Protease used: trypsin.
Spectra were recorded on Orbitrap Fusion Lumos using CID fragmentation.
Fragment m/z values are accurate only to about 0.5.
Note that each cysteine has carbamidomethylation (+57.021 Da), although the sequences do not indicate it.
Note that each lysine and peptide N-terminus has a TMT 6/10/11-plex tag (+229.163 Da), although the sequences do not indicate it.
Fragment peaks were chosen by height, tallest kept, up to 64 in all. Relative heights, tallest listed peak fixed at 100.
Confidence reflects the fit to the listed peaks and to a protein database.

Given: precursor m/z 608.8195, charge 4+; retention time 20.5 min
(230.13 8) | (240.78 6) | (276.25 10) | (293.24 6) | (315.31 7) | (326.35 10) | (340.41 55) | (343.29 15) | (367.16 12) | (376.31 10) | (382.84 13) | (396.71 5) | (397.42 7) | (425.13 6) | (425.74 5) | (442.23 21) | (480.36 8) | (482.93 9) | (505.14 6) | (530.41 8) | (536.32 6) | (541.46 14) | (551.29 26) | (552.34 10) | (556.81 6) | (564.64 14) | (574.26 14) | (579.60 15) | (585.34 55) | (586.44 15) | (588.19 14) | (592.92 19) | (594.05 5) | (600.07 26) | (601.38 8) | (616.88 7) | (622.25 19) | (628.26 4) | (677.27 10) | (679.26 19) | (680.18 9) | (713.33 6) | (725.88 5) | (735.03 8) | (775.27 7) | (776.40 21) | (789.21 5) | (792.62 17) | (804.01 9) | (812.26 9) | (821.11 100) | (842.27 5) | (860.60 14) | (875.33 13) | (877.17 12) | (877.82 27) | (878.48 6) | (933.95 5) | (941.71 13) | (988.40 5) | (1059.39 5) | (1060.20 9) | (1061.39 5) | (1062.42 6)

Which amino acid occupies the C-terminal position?
The residue is arginine (R).

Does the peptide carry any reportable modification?
Yes. The peptide carries the following: oxidation on M9.

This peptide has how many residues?
A total of 19 residues.

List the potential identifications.
* HLAQIGDEM[Oxidation]DHNIQPTLVR (0.99)

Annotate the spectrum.
821.11 = y14++; 340.41 = b4++; 585.34 = y5; 877.82 = y15++; 551.29 = b3; 679.26 = b4; 792.62 = y13++; 586.44 = y5 13C; 860.60 = b13++; 941.71 = y16++; 367.16 = b1; 276.25 = b3++; 552.34 = b3 13C; 804.01 = b12++; 680.18 = b4 13C; 482.93 = b7++; 735.03 = y12++; 480.36 = b2; 240.78 = b2++; 713.33 = y6; 425.13 = b6++; 293.24 = y5++; 396.71 = b5++; 725.88 = y12-H2O++